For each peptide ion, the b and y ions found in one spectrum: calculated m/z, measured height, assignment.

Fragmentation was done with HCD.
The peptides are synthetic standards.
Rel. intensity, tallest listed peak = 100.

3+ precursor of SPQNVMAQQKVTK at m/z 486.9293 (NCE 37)
147.113,63 y1
185.092,63 b2
248.160,85 y2
313.151,8 b3
347.229,43 y3
401.743,22 y7(2+)
427.194,47 b4
467.263,39 y8(2+)
475.324,48 y4
526.262,68 b5
573.819,29 y10(2+)
603.382,46 y5
637.848,8 y11(2+)
657.302,8 b6
686.374,27 y12(2+)
731.441,37 y6
802.478,100 y7
933.519,73 y8
1032.587,10 y9

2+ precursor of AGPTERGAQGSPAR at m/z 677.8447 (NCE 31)
175.119,30 y1
343.209,11 y3
430.241,4 y4
450.244,31 y9(2+)
487.262,7 y5
506.744,2 b11(2+)
514.765,4 y10(2+)
612.310,9 b6
613.815,6 y12(2+)
615.321,5 y6
642.326,5 y13(2+)
669.331,100 b7
686.358,3 y7
740.369,4 b8
743.379,23 y8
868.427,6 b9
925.449,6 b10
1012.481,21 b11
1180.571,17 b13

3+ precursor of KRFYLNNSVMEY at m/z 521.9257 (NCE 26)
182.081,100 y1
311.124,5 y2
442.164,2 y3
512.272,11 b8(2+)
561.806,33 b9(2+)
627.327,37 b10(2+)
691.848,64 b11(2+)
708.419,3 b5
822.462,3 b6
1122.605,7 b9

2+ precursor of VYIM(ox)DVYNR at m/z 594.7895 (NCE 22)
175.119,3 y1
263.139,56 b2
289.162,7 y2
376.223,14 b3
407.182,4 y6(2+)
452.225,21 y3
463.724,100 y7(2+)
523.258,8 b4
545.255,39 y8(2+)
551.294,14 y4
638.285,6 b5
666.321,26 y5
737.354,6 b6
813.356,53 y6
900.417,3 b7
926.440,59 y7
1089.503,7 y8

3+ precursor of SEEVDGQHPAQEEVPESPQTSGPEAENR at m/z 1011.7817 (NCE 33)
175.119,11 y1
217.082,45 b2
289.162,29 y2
346.124,44 b3
358.172,5 y6(2+)
418.204,16 y3
445.193,10 b4
489.242,31 y4
544.752,3 y10(2+)
560.220,3 b5
593.278,51 y11(2+)
636.794,13 y12(2+)
715.337,40 y6
718.800,7 b13(2+)
745.300,6 b7
749.842,33 y14(2+)
768.334,4 b14(2+)
772.358,67 y7
859.390,64 y8
882.359,40 b8
960.438,72 y9
1050.449,11 b10
1088.497,19 y10
1178.507,10 b11
1185.549,100 y11
1272.582,32 y12
1307.550,9 b12
1308.570,9 b25(2+)
1401.624,11 y13
1436.592,38 b13
1498.677,68 y14
1535.661,46 b14

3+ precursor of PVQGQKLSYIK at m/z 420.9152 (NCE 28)
147.113,56 y1
197.128,41 b2
260.197,19 y2
312.192,6 y5(2+)
325.187,24 b3
376.227,11 b7(2+)
376.239,11 y6(2+)
382.208,10 b4
419.743,5 b8(2+)
423.260,13 y3
468.779,23 y8(2+)
501.274,10 b9(2+)
510.292,60 y4
532.809,71 y9(2+)
582.343,100 y10(2+)
623.376,44 y5
638.362,9 b6
751.471,16 y6
936.551,20 y8
1001.541,13 b9

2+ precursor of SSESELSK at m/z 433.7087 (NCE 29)
147.113,51 y1
175.071,41 b2
234.145,41 y2
347.229,25 y3
476.271,14 y4
563.304,81 y5
692.346,100 y6
779.378,29 y7

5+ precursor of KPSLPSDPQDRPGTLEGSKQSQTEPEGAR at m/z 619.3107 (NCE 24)
175.119,3 y1
226.155,3 b2
265.140,51 y5(2+)
303.178,6 y3
313.187,1 b3
329.661,1 y6(2+)
363.195,6 b7(2+)
411.721,2 b8(2+)
426.271,11 b4
432.220,5 y4
475.751,3 b9(2+)
492.920,2 b14(3+)
529.273,100 y5
573.628,3 b16(3+)
611.315,9 b11(2+)
615.807,4 y11(2+)
658.315,5 y6
659.323,4 y12(2+)
687.834,13 y13(2+)
688.352,7 b13(2+)
715.017,4 y20(3+)
725.383,33 b7
736.041,3 b21(3+)
738.876,16 b14(2+)
752.355,7 y14(2+)
757.703,5 y21(3+)
759.363,5 y7
778.728,7 b22(3+)
790.054,14 y22(3+)
795.418,14 b15(2+)
812.410,6 b23(3+)
828.397,4 y23(3+)
855.424,12 b24(3+)
859.939,6 b16(2+)
888.450,2 b17(2+)

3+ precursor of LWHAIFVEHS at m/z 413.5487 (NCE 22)
106.050,2 y1
219.118,1 b3(2+)
236.114,7 y4(2+)
243.109,23 y2
254.637,5 b4(2+)
300.171,2 b2
309.648,29 y5(2+)
311.179,12 b5(2+)
372.151,30 y3
384.713,4 b6(2+)
434.247,1 b7(2+)
437.230,18 b3
470.238,23 y8(2+)
471.220,51 y4
498.769,1 b8(2+)
508.267,41 b4
563.277,100 y9(2+)
567.298,1 b9(2+)
618.288,67 y5
621.351,22 b5
731.372,5 y6
768.419,8 b6
802.409,12 y7
867.488,1 b7
939.468,1 y8
996.530,1 b8

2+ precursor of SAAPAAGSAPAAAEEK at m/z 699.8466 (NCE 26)
147.113,1 y1
159.076,4 b2
230.114,4 b3
276.155,2 y2
327.166,2 b4
398.203,4 b5
405.198,2 y3
437.219,2 y9(2+)
469.241,7 b6
476.235,2 y4
501.249,1 y11(2+)
526.262,2 b7
536.767,1 y12(2+)
547.272,1 y5
585.293,100 y13(2+)
613.294,1 b8
618.309,1 y6
620.812,18 y14(2+)
656.331,1 y15(2+)
684.331,2 b9
715.362,12 y7
786.399,4 y8
873.431,4 y9
923.458,1 b12
930.453,18 y10
994.495,1 b13
1001.490,10 y11
1072.527,4 y12
1123.538,1 b14
1169.580,7 y13
1240.617,1 y14
1252.580,1 b15

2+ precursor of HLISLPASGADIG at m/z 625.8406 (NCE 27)
189.123,15 y2
251.150,7 b2
304.150,3 y3
331.205,5 b6(2+)
364.234,6 b3
366.724,6 b7(2+)
410.240,6 b8(2+)
438.751,8 b9(2+)
451.266,6 b4
474.269,13 b10(2+)
519.241,2 y6
531.783,6 b11(2+)
564.350,41 b5
588.325,2 b12(2+)
661.403,3 b6
687.331,11 y8
732.440,27 b7
819.472,10 b8
876.494,7 b9
947.531,11 b10
1062.558,100 b11

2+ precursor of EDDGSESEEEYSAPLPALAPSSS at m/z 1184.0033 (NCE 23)
377.167,100 y4
448.204,32 y5
729.378,34 y8
939.515,47 y10
1010.552,20 y11
1097.584,15 y12
1107.360,11 b10
1270.423,14 b11
1357.455,11 b12
1428.492,27 b13
1638.629,19 b15
1919.803,14 b18
1990.840,30 b19

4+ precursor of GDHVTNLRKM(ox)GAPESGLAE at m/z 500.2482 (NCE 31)
148.060,100 y1
219.098,31 y2
310.115,16 b3
332.182,1 y3
409.183,11 b4
432.887,2 b12(3+)
447.233,1 b8(2+)
508.253,2 b14(3+)
510.231,3 b5
530.603,1 y15(3+)
537.263,4 b15(3+)
556.270,35 b16(3+)
593.965,11 b17(3+)
605.278,5 y6
609.312,2 y17(3+)
648.828,7 b12(2+)
697.354,2 b13(2+)
737.358,2 b7
761.875,6 b14(2+)
805.391,2 b15(2+)
833.902,41 b16(2+)
890.444,4 b17(2+)
893.459,2 b8